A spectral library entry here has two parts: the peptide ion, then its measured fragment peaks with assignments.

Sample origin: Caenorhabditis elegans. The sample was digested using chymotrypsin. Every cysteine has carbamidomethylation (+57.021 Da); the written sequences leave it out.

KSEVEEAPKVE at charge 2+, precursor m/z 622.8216
129.102 65
148.060 13 y1
216.134 7 b2
217.082 5 SE internal
226.155 100 PK internal
229.118 5 y2-H2O
247.129 21 y2
297.192 10 APK internal
316.150 5 SEV internal
325.224 12 PKV internal
327.166 5 b3-H2O
330.130 4 EEA internal
345.177 5 b3
375.224 8 y3
396.261 5 APKV internal
416.251 6 a4
444.246 8 b4
472.277 47 y4
543.314 10 y5
555.277 4 b5-H2O
573.288 8 b5
654.346 7 y6-H2O
672.357 4 y6
702.330 16 b6
745.373 11 a7
755.358 17 b7-H2O
773.368 77 b7
801.399 7 y7
870.421 8 b8
887.446 6
900.469 6 y8
951.478 6
969.488 11
988.505 5
998.514 13 b9
1029.509 6 y9
1069.590 9 a10
1079.575 10 b10-H2O
1097.584 18 b10
1116.543 17 y10
Est. probability: 99%

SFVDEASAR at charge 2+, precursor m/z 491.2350
102.055 1 immonium E
110.071 7
120.081 11 immonium F
129.102 14
132.102 1
136.076 2
156.077 1
158.092 2 y1-NH3
162.092 6
165.055 2
166.086 1
175.119 9 y1
178.054 2
185.165 3
187.108 3 VD-CO internal
207.113 100 a2
215.103 4 VD internal
219.150 4
229.130 3 y2-NH3
235.108 28 b2
240.135 3
245.077 4 DE internal
246.156 2 y2
279.101 2
294.029 3
316.114 3 DEA internal
316.162 5 b3-H2O
333.189 5 y3
344.145 2 VDE internal
385.136 1
387.198 2 y4-NH3
404.226 18 y4
414.210 2
515.258 4 y5-H2O
533.269 35 y5
630.285 3 y6-H2O
648.295 57 y6
698.405 1
726.397 3
747.364 50 y7
Est. probability: 99%